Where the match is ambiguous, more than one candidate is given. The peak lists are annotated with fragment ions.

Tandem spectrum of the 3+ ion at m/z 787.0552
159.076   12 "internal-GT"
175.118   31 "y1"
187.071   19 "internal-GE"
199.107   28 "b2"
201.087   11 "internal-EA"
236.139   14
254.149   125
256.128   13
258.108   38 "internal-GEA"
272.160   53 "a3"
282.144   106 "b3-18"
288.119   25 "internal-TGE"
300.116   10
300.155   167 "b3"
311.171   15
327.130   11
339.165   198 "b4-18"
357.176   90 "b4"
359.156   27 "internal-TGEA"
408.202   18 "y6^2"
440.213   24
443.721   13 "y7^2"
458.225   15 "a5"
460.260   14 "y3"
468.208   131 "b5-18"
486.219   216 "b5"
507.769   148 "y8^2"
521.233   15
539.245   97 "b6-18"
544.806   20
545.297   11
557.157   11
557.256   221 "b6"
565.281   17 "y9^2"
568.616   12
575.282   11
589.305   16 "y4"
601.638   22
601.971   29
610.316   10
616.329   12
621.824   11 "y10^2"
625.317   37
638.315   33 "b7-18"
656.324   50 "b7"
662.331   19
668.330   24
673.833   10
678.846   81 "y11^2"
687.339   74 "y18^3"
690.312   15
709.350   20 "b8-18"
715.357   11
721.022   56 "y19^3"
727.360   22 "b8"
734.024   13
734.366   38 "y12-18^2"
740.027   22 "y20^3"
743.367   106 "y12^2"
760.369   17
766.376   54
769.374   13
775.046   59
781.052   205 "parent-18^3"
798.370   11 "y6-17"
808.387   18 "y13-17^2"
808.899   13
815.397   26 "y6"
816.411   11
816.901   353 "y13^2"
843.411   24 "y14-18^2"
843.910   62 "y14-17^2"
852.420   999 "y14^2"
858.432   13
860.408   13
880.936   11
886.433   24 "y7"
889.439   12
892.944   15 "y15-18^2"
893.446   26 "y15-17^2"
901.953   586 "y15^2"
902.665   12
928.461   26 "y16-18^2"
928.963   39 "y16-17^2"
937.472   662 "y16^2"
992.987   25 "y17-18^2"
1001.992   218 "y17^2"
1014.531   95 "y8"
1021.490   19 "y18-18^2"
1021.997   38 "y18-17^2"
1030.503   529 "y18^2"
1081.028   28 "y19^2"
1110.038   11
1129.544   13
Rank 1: [+27.9949]-LGTGEAVAFENIDKAPEERER [good, 90%]
Modified residues: formylation on the N-terminus | Mass error: -0.6 ppm | Backbone bonds with an ion: 18 of 20 | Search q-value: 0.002 | Observed mass: 2358.144 Da

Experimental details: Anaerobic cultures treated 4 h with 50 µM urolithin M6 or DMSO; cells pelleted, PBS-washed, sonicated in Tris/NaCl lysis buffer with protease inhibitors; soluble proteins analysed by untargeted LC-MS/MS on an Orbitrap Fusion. The sample: material: cell lysate; treatment: vehicle (DMSO); time: 4 h. Proteolysis: trypsin. Measurements were performed with Orbitrap Fusion as the instrument.